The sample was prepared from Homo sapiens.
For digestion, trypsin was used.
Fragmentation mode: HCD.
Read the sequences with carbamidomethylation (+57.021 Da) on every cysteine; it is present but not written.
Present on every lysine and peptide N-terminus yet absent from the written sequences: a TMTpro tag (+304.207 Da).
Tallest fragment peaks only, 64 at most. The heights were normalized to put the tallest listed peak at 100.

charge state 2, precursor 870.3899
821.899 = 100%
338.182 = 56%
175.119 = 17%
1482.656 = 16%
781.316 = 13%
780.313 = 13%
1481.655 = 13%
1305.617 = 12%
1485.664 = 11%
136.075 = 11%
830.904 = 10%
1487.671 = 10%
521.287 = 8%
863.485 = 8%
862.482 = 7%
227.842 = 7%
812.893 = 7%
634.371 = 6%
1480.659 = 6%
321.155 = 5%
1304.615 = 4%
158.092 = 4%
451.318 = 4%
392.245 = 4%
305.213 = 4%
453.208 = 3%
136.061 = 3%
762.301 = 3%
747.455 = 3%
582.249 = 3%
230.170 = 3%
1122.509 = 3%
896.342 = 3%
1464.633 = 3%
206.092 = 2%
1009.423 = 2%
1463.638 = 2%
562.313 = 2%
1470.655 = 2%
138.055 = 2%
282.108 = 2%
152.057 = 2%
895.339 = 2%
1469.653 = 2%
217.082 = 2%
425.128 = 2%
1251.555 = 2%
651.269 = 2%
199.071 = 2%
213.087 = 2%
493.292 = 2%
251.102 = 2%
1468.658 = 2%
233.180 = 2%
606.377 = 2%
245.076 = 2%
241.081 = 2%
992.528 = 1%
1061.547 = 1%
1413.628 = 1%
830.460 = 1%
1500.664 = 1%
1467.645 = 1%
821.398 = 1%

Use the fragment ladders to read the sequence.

The precursor's neutral mass is 1738.765 Da, given m/z 870.3899 and charge 2+.

Start at 19.018 (water plus a proton) and follow the y series from the C-terminus:
y1 175.119: +156.101 = R
y2 338.182: +163.063 = Y
y3 453.208: +115.026 = D
y4 582.249: +129.041 = E
Subtracting the last y ion from MH+: 1157.52 = a gap (residues unknown)

Beginning at a proton (1.007), read the b ions from the N-terminus:
b1 392.245: +391.238 = S with the terminal +304.21
b2 521.287: +129.042 = E
b3 634.371: +113.084 = L/I
b4 747.455: +113.084 = L/I
b5 862.482: +115.027 = D

The complement of y 582.249 lies 296.05 from b 862.482: a gap (residues unknown)

Sequence with mass gaps: SELLD[296.05]EDYR. I and L are not distinguished.

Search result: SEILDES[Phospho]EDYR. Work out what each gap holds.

296.05: ES[Phospho], 296.041 by calculation
Calculated mass 1738.762 Da; observed 1738.765 Da.

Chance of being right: 0.99
Explained peaks:
175.119 y(1)
338.182 y(2)
453.208 y(3)
582.249 y(4)
392.245 b(1)
521.287 b(2)
634.371 b(3)
747.455 b(4)
862.482 b(5)
158.092 y(1)-NH3
321.155 y(2)-NH3
651.269 y(5)-H3PO4
780.313 y(6)-H3PO4
895.339 y(7)-H3PO4
1304.615 b(9)-H3PO4
493.292 a(2)
606.377 a(3)
821.398 parent-H3PO4²⁺
136.075 Imm-Y
305.213 whole tag
781.316 y(6)-H3PO4 isotope
863.485 b(5) isotope